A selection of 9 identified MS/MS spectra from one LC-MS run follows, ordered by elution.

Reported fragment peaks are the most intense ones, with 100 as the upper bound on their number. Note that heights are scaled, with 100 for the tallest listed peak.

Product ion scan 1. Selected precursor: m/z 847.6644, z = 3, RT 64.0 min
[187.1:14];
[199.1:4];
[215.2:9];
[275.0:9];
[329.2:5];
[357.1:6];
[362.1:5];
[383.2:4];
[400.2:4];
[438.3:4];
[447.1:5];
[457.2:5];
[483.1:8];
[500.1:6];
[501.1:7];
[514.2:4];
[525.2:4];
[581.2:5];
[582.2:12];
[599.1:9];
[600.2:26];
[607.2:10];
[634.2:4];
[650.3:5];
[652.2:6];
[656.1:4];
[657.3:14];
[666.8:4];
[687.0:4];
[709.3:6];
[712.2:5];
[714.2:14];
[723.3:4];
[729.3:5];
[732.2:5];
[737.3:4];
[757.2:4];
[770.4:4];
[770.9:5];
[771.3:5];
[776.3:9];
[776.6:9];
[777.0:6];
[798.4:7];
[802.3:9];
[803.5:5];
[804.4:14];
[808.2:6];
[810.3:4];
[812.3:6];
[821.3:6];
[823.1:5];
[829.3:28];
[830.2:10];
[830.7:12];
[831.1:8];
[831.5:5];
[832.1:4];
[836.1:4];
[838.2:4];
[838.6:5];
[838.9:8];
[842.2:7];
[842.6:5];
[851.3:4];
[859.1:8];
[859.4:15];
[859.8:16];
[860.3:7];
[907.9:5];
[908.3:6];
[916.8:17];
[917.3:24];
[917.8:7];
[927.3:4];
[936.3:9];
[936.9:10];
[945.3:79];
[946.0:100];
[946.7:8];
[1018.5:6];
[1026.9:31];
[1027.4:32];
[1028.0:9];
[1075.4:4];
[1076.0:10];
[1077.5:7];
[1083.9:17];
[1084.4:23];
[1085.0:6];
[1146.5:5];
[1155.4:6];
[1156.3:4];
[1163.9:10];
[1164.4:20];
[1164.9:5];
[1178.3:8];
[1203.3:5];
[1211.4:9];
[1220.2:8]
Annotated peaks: {"y3 +GPR": 329.2, "y4 +Q": 457.2, "y8": 917.3, "y9 +C[Carbamidomethyl]": 1077.5, "y10 +T": 1178.3, "y14 2+": 830.7, "y15 2+ +G": 859.4, "y16 2+ +N[Deamidated]": 916.8, "y17 2+ +G": 945.3, "y18 2+ +Y": 1026.9, "y19 2+ +N": 1083.9, "y20 2+ +C[Carbamidomethyl]": 1164.4, "y20 3+": 776.6, "b2 +LT": 215.2, "b5 +C[Carbamidomethyl]NY": 652.2, "b6 +G": 709.3, "b5-H2O": 634.2, "a2": 187.1, "y7 or y13 2+": 802.3}
First choice: LTC[Carbamidomethyl]NYGN[Deamidated]GGC[Carbamidomethyl]QHTC[Carbamidomethyl]DDTEQGPR
Estimated probability: 0.85
Close rivals: LTC[Carbamidomethyl]NYGNGGC[Carbamidomethyl]Q[Deamidated]HTC[Carbamidomethyl]DDTEQGPR, probability 0.15
The peaks do not settle the modification site.
Molecular formula: C98H149N33O41S3

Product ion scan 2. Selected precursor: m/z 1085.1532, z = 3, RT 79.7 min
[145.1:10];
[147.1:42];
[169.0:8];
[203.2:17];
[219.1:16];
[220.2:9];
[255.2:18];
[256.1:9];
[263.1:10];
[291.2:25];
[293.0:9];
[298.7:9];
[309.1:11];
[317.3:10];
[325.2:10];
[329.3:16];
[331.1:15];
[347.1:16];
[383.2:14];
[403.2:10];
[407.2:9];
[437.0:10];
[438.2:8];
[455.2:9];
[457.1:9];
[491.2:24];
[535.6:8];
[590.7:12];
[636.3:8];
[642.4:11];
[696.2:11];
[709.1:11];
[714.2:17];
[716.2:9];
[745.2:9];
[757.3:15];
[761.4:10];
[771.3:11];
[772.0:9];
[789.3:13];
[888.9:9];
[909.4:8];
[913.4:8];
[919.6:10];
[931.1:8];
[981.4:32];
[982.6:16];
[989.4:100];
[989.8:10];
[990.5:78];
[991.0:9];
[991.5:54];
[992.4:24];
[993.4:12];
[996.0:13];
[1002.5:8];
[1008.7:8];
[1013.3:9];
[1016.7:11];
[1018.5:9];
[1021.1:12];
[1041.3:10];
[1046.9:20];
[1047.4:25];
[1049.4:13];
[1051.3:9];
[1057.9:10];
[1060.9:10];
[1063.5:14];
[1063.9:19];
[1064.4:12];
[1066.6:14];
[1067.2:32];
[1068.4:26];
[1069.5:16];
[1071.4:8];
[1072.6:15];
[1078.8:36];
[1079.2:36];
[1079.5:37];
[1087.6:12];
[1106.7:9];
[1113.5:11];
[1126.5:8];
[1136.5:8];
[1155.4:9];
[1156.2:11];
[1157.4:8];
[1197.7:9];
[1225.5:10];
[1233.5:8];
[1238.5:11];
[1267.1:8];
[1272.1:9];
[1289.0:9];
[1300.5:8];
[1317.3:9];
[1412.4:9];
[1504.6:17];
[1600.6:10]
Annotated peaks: {"y3 +EVR": 403.2, "y6 +SSH": 714.2, "y7 2+ +V": 407.2, "y9 +PA": 981.4, "y9 2+": 491.2, "y11 +ES": 1197.7, "y13 +SQ": 1412.4, "y14 2+ +T": 757.3, "y15 +S": 1600.6, "y18 2+ +QDF": 996.0, "y21 2+ +SSS": 1126.5, "y29 3+": 1046.9, "b7": 789.3, "b14": 1504.6, "y6-H2O": 696.2, "b7-H2O": 771.3, "a12": 1233.5, "p-H2O 3+": 1078.8, "y9 isotope": 982.6}
First choice: IPQM[Oxidation]ESSPNSSSQDFSTSQESPAVSSHEVR via the M+2 peak
Estimated probability: 0.85
Molecular formula: C132H207N39O55S; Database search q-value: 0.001

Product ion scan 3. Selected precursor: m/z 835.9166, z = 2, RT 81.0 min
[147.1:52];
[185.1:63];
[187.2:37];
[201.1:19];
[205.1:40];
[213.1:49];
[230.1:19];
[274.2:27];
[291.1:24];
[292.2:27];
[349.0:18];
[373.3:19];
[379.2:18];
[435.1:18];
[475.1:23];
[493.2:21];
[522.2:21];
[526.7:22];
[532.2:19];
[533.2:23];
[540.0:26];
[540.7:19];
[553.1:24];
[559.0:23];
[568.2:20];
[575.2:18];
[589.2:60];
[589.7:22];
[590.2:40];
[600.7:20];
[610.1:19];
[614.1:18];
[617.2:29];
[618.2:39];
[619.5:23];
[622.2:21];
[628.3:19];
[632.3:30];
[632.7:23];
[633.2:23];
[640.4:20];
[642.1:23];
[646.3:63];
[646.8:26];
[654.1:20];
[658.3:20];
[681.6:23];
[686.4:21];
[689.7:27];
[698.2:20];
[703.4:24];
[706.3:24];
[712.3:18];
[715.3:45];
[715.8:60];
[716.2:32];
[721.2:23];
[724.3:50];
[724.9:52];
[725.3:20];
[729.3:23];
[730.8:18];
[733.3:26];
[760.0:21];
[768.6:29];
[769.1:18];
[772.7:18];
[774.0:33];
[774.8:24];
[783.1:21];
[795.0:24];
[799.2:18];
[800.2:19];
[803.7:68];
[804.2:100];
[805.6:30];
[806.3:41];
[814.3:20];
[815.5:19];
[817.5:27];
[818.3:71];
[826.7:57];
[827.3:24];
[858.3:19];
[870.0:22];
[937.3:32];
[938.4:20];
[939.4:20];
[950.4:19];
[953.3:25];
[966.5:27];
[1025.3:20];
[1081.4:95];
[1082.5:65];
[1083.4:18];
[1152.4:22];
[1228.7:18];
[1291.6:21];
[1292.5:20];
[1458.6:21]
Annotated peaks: {"y2 +VS": 205.1, "y3 +S": 292.2, "y4 +S": 379.2, "y7 +NPI": 703.4, "y9 +PH": 937.3, "y11 +GS": 1081.4, "y14 2+ +TQM[Oxidation]": 729.3, "b2 +VL": 213.1, "b6": 646.3, "b7 +S": 733.3, "b12": 1291.6, "b6-H2O": 628.3, "b7-H2O": 715.3, "b9-NH3": 950.4, "a2": 185.1, "a6": 618.2, "a9": 939.4, "b5 or y6": 589.2, "p-H2O 2+": 826.7, "y9 isotope": 938.4, "y11 isotope": 1082.5, "b12 isotope": 1292.5}
First choice: VLTQM[Oxidation]GSPHNPISSVS via the M+1 peak
Estimated probability: 0.99
Molecular formula: C70H116N20O25S; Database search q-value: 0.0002

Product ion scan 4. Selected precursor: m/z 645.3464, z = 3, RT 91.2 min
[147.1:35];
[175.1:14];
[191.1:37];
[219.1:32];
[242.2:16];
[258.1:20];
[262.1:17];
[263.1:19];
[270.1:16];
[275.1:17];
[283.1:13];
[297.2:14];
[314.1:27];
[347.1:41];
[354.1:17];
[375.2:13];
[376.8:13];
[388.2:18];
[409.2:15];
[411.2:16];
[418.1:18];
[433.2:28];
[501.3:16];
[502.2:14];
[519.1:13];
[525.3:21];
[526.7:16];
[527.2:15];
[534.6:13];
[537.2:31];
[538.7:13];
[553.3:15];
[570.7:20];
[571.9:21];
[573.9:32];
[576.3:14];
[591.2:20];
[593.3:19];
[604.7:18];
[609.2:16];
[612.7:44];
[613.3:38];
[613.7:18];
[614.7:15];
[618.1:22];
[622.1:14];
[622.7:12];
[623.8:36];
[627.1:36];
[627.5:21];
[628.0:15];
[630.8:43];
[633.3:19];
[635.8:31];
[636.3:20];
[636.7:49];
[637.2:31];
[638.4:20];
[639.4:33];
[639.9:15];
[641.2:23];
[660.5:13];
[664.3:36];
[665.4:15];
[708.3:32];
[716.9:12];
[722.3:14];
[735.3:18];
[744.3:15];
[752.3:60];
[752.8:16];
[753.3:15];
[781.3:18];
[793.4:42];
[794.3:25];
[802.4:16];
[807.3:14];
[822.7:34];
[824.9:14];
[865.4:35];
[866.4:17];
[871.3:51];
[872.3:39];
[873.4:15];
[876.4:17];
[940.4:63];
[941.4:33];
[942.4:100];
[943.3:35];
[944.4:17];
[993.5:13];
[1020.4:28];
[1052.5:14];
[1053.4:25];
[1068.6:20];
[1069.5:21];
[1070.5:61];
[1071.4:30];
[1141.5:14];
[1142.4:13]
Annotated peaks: {"y1 +K": 147.1, "y2 +Q": 275.1, "y3 +L": 388.2, "y4 +L": 501.3, "y5 +Y": 664.3, "y6 +E": 793.4, "y7 +M[Oxidation]": 940.4, "y8 +Q": 1068.6, "y8 2+": 534.6, "b3 +KGQ": 314.1, "b4 +P": 411.2, "b5 +N": 525.3, "b5 2+": 263.1, "b7 +LN": 752.3, "b7 2+": 376.8, "b8 +L": 865.4, "b8 2+": 433.2, "b9 +Q": 993.5, "b10 2+ +M[Oxidation]": 570.7, "b11 2+ +E": 635.8, "b12 2+ +Y": 716.9, "y2-NH3": 258.1, "b7-NH3": 735.3, "y5 isotope": 665.4, "y6 isotope": 794.3, "b8 isotope": 866.4, "y7 isotope": 941.4}
First choice: KGQPNLNLQM[Oxidation]EYLLQK via the M+1 peak
Estimated probability: 0.99
Molecular formula: C85H141N23O26S; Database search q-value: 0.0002

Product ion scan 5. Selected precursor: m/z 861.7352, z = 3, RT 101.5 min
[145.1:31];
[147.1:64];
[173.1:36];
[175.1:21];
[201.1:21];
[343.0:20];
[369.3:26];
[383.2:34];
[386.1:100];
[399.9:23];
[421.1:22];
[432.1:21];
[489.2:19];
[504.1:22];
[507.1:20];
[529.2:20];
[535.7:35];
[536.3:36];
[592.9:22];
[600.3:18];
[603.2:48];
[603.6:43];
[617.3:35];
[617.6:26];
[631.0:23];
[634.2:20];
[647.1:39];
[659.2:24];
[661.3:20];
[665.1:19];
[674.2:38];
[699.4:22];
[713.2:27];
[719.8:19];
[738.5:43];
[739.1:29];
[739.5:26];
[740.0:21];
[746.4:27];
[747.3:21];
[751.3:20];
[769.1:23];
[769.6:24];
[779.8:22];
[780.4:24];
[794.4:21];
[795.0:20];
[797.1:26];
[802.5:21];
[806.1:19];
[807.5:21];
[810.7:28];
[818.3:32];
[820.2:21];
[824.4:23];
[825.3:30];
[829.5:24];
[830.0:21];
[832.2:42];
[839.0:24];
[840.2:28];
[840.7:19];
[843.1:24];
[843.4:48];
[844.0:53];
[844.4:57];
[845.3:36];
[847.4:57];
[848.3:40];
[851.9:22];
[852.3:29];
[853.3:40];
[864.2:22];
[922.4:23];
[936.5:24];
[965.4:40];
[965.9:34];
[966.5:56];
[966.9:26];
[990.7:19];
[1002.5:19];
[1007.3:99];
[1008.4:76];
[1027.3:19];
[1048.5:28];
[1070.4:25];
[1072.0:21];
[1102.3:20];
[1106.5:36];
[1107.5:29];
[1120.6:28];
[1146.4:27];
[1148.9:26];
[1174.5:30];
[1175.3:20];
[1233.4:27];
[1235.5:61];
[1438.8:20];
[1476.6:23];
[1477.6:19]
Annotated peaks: {"y1 +R": 175.1, "y3 +PN": 386.1, "y5 +C[Carbamidomethyl]I": 659.2, "y6 +S": 746.4, "y7 +T": 847.4, "y8 +C[Carbamidomethyl]": 1007.3, "y9 +V": 1106.5, "y10 +E": 1235.5, "y13 2+ +M[Oxidation]YI": 830.0, "b2 +TA": 173.1, "b10 2+": 535.7, "b11 2+ +Y": 617.3, "b13 2+ +IE": 738.5, "a2": 145.1, "y7 isotope": 848.3, "y8 isotope": 1008.4, "y9 isotope": 1107.5}
First choice: TAISELHGNM[Oxidation]YIEVC[Carbamidomethyl]TSC[Carbamidomethyl]IPNR via the M+2 peak
Estimated probability: 0.98
Molecular formula: C107H173N31O37S3; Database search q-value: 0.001

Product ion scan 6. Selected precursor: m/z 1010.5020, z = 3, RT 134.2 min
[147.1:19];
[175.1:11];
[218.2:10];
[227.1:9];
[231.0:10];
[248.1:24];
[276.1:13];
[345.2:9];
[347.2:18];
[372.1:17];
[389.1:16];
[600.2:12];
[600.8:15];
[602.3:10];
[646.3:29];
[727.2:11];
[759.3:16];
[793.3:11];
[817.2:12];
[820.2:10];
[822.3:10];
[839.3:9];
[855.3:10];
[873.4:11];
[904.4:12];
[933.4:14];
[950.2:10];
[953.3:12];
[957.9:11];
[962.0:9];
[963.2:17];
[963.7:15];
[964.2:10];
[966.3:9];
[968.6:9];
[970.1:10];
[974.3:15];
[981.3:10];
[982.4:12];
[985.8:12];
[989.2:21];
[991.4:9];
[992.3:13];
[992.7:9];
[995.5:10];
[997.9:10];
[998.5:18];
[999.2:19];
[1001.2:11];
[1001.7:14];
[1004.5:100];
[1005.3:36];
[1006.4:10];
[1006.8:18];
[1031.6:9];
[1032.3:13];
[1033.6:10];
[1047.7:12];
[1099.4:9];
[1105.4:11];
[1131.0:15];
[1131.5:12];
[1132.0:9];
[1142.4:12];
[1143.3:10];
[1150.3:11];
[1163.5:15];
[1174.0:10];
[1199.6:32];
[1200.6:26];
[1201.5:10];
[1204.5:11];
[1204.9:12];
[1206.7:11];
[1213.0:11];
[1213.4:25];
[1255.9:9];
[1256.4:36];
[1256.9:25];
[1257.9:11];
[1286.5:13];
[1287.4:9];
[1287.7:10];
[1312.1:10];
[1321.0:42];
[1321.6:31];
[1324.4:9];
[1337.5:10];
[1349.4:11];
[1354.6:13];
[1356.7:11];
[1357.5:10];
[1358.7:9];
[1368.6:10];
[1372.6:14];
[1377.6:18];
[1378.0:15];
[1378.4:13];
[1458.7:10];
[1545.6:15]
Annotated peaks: {"y1 +K": 147.1, "y2 +A": 218.2, "y3 +E": 347.2, "y6 +GEI": 646.3, "y7 +L": 759.3, "y11": 1199.6, "y12 +S": 1286.5, "y21 2+": 1131.0, "y22 2+ +Y": 1213.0, "y23 2+ +S": 1256.4, "y24 2+ +E": 1321.0, "b2 +QF": 276.1, "b3 +L": 389.1, "b7": 855.3, "b13 2+": 793.3, "b3-NH3": 372.1, "b11-H2O": 1337.5, "a2": 248.1, "p-H2O 3+": 1004.5, "y11 isotope": 1200.6, "y12 isotope": 1287.4}
First choice: QFLESYSLEEEKTSASPETLLGEIEAK via the M+1 peak
Estimated probability: 0.98
Molecular formula: C133H210N30O50; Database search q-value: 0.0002

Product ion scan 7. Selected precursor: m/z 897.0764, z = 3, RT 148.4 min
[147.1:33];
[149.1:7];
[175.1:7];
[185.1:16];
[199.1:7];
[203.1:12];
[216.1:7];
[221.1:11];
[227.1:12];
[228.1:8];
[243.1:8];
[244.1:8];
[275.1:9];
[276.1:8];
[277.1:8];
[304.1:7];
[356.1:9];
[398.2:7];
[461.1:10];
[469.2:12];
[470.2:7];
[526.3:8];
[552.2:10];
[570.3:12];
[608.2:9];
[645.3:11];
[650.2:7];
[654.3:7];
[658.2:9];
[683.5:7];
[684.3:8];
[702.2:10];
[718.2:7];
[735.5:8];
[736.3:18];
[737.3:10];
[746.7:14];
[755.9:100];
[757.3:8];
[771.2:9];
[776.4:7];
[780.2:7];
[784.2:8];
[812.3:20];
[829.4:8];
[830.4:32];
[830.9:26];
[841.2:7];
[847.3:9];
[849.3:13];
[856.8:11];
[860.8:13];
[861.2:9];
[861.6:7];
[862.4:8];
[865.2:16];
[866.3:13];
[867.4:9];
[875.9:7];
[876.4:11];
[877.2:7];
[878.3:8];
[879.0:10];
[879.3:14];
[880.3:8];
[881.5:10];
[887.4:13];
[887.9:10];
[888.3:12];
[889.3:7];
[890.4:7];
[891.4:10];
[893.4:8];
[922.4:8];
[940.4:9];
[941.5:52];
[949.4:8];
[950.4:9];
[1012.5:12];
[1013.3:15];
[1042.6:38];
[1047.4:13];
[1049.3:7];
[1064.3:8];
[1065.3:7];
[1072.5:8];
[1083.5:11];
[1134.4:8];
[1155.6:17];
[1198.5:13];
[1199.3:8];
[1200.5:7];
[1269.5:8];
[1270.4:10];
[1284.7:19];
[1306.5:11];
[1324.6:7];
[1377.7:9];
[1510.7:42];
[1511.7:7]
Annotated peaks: {"y1 +K": 147.1, "y2 +Q": 275.1, "y4 +M[Oxidation]W": 608.2, "y6 +EQ": 865.2, "y7 +F": 1012.5, "y8 +A": 1083.5, "y9 +D": 1198.5, "y10 +A": 1269.5, "y12 2+ +EL": 755.9, "b7": 849.3, "b8 +T": 950.4, "b9 +N": 1064.3, "b11 +IE": 1306.5, "b6-H2O": 718.2, "b9-NH3": 1047.4, "b15-H2O 2+": 830.4, "a8": 922.4, "b4-NH3 or y3": 461.1, "b6 or y5": 736.3}
First choice: FQDSEEITNIELADAFEQM[Oxidation]WQK via the M+1 peak
Estimated probability: 0.98
Molecular formula: C118H174N28O42S; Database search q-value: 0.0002

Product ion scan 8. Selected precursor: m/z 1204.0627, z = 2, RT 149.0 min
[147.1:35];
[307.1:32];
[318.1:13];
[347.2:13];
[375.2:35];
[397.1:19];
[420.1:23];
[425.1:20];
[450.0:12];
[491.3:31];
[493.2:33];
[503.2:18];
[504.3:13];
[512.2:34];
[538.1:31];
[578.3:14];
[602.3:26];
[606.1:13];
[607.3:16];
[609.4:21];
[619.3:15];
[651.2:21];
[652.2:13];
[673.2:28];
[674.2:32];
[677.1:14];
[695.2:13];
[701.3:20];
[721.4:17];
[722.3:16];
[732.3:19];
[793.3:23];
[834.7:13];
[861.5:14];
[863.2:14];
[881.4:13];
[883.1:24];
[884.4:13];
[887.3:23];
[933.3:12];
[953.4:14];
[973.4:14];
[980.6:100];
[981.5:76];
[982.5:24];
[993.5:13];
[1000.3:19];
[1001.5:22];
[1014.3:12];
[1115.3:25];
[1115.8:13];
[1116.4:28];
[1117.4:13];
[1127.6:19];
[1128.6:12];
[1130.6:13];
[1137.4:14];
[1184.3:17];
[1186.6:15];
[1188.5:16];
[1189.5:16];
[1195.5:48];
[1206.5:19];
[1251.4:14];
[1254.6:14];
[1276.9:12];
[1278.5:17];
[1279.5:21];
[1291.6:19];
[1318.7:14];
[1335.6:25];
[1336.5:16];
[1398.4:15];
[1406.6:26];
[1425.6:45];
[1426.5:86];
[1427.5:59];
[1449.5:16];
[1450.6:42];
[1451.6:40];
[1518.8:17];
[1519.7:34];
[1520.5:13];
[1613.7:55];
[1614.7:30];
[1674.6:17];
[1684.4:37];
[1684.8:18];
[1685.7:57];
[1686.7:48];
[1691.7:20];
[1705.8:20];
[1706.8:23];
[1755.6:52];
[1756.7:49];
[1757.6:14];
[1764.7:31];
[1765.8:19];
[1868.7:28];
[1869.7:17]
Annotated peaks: {"y1 +K": 147.1, "y2 +C[Carbamidomethyl]": 307.1, "y3 +I": 420.1, "y4 +A": 491.3, "y5 +Q": 619.3, "y6 +L": 732.3, "y7 +E": 861.5, "y10 +ESE": 1206.5, "y11 +E": 1335.6, "y12 +D": 1450.6, "y13 +Y": 1613.7, "y14 +A": 1684.8, "y15 +A": 1755.6, "y16 +L": 1868.7, "b4": 425.1, "b5 +L": 538.1, "b6 +L": 651.2, "b8 +AA": 793.3, "b15": 1674.6, "y5-NH3": 602.3, "y8-NH3": 973.4, "y10-H2O": 1188.5, "a4": 397.1, "p-NH3 2+": 1195.5, "y11 isotope": 1336.5, "y12 isotope": 1451.6, "y13 isotope": 1614.7, "y15 isotope": 1756.7, "y16 isotope": 1869.7}
First choice: YGGFLLAAYDEESEELQAIC[Carbamidomethyl]K via the M+1 peak
Estimated probability: 0.99
Molecular formula: C107H160N24O37S; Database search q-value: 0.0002

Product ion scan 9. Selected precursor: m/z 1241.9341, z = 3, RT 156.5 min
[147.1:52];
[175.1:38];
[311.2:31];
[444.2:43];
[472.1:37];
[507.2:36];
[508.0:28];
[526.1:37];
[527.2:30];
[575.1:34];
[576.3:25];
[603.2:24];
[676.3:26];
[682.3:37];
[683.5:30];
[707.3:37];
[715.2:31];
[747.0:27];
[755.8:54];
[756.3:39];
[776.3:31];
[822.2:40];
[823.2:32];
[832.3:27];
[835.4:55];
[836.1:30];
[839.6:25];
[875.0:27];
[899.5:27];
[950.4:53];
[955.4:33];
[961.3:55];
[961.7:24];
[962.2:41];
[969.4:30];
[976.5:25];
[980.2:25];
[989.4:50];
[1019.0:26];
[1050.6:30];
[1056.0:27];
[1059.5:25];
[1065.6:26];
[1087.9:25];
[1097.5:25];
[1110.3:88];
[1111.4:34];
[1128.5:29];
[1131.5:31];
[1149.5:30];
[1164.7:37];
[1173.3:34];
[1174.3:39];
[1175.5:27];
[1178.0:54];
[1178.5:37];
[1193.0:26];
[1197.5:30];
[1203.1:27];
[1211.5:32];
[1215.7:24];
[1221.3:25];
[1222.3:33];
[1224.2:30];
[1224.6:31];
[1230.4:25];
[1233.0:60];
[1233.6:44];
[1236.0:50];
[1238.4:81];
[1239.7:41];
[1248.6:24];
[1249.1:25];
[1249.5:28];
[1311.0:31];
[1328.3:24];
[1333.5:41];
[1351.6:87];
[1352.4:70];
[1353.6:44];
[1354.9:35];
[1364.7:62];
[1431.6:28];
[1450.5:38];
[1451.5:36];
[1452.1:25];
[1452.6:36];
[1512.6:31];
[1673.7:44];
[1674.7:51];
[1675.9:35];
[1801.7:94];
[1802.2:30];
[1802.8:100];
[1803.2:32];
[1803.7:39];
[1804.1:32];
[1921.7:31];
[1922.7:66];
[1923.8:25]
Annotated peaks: {"y1 +R": 175.1, "y4 +GC[Carbamidomethyl]D": 507.2, "y6 +SL": 707.3, "y7 +D": 822.2, "y9 +GA": 950.4, "y10 +C[Carbamidomethyl]": 1110.3, "y11 +Q": 1238.4, "y12 +L": 1351.6, "y12 2+": 676.3, "y13 +V": 1450.5, "y17": 1921.7, "y17 2+": 961.3, "b4": 526.1, "b7 +PVI": 835.4, "b9 +SQ": 1050.6, "b10 +V": 1149.5, "b11 +V": 1248.6, "b12 2+ +D": 682.3, "b13 2+ +F": 755.8, "b14 +Y": 1673.7, "b15 +Q": 1801.7, "y5-NH3": 603.2, "y11-NH3": 1221.3, "y23-H2O 2+": 1328.3, "b19-NH3 2+ or b19-H2O 2+": 1128.5, "y10 isotope": 1111.4, "y13 isotope": 1451.5, "b14 isotope": 1674.7}
First choice: HLFQPVISQVVDFYQPTC[Carbamidomethyl]IVLQC[Carbamidomethyl]GADSLGC[Carbamidomethyl]DR via the M+1 peak
Estimated probability: 0.98
Molecular formula: C163H252N44O50S3; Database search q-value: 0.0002

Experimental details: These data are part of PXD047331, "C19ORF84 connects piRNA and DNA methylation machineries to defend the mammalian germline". The sample was obtained from Mus musculus. HA immunoprecipitation, on-bead/in-solution tryptic digestion, StageTip cleanup; 50 cm EASY-Spray C18, 190 min gradient on Ultimate 3000 coupled to Orbitrap Fusion Lumos, HCD with ion trap MS2. Protein digestion was performed with trypsin. The spectra come from Orbitrap Fusion Lumos, and fragmentation was by HCD. Fragment masses are of low resolution, good to about 0.5 m/z.